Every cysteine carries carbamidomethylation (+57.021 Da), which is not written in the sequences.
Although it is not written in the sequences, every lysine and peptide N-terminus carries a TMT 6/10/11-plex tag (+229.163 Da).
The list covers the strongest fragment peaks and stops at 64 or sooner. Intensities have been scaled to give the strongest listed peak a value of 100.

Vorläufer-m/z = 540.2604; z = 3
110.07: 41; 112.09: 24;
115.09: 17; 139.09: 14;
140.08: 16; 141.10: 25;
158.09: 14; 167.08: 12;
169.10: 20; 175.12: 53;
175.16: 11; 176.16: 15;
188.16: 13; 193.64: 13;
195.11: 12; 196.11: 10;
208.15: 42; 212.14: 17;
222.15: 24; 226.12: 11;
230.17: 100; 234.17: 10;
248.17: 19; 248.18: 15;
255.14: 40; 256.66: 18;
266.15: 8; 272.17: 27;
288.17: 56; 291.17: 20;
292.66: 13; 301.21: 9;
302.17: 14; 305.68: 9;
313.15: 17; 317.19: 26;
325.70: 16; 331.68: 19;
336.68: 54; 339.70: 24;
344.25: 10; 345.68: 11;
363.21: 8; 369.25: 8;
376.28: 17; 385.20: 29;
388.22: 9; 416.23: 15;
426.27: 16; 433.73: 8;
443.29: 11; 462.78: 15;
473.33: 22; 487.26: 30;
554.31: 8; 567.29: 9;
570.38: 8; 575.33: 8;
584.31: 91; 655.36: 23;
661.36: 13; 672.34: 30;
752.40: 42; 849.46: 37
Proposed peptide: RGCS(+79.97)PPAPAGSPR
ID confidence: high, 99%
Other candidates: none
Modified residues: phosphorylation on S4; Explained intensity: 57%; Source protein: Protein FAM117A (FAM117A, Q9C073); Location: 26-38; Taxon: Homo sapiens
Peak annotations: Imm-R-NH3 (112.09), internal PA-CO (141.10), y1-NH3 (158.09), internal PA (169.10), y1 (175.12), b1++ (193.64), internal PP (195.11), b2++ (222.15), internal PAG (226.12), intact tag (230.17), y2-NH3 (255.14), internal PPA (266.15), y2 (272.17), y6++ (292.66), b3++ (302.17), internal PAGS (313.15), b4-H3PO4++ (336.68), b5-H3PO4++ (385.20), y4 (416.23), b2-NH3 (426.27), b6-H3PO4++ (433.73), b2 (443.29), y5 (487.26), y6-NH3 (567.29), a3 (575.33), y6 (584.31), b4-H3PO4 (672.34), y8 (752.40), y9 (849.46)

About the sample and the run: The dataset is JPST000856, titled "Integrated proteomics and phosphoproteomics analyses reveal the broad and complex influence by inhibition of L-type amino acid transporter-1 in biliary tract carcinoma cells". Material from Homo sapiens was analysed. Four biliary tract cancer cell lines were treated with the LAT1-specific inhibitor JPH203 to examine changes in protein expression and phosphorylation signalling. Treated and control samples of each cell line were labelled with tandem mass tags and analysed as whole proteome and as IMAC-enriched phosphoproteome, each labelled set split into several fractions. Conditions of this sample: strain: KKU-100; material: biliary tract cancer cells; extract: IMAC phosphopeptide enrichment. The digestion used trypsin. The mass spectrometer used for acquisition was Q Exactive.